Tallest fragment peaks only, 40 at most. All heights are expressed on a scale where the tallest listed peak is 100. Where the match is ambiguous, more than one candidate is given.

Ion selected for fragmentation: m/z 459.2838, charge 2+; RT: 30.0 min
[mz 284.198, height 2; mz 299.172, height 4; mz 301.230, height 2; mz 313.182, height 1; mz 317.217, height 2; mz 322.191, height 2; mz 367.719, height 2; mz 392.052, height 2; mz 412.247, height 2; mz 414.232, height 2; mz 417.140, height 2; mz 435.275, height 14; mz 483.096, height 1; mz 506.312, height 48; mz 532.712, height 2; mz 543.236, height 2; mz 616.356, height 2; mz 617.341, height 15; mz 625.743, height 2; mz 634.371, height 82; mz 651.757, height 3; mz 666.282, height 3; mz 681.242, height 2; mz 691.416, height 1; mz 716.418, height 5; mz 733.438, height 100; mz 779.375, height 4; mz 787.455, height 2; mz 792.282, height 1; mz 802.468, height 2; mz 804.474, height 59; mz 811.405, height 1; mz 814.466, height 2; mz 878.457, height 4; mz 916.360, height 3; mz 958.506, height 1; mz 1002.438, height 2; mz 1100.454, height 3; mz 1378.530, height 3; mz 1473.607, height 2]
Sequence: LAVQALFR
Estimated confidence: almost certain
PTMs: none
Precursor error: +3.9 ppm
Intensity explained: 84%
Cleavages seen: 6 of 7
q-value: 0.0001
Observed mass: 916.553 Da
Stretches of unproven order: F7-R8
Fragment matches: 322.191: y2; 435.275: y3; 506.312: y4; 634.371: y5; 733.438: y6; 804.474: y7; 284.198: b3; 617.341: y5-NH3; 716.418: y6-NH3; 787.455: y7-NH3; 299.172: int. AVQ

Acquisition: Biological source: Phytophthora nicotianae. Sample details: material: zoospore flagella membrane fraction; time: zoospore stage; medium: V8 liquid medium, then 2% water agar for 7 days, zoospores released in water; extract: membrane-enriched (Mem-PER), SDS-PAGE gel band in-gel tryptic digest. The proteins had been digested by trypsin. What were the spectra measured on? timsTOF Pro.